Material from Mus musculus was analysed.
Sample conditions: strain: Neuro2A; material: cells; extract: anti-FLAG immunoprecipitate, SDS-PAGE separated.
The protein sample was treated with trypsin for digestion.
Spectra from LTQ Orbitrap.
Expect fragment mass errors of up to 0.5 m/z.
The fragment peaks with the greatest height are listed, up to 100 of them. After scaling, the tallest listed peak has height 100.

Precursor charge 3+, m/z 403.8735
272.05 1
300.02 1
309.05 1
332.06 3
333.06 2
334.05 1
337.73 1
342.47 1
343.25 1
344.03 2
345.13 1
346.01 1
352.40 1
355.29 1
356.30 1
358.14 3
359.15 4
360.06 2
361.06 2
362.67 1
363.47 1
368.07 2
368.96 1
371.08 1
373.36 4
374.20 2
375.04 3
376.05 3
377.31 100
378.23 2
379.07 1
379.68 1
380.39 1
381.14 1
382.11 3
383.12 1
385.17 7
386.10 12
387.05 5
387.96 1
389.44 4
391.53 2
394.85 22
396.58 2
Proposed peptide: SSSSVGGLSVSSR [low, 60%]; else other [low, 40%]
Observed mass: 1208.599 Da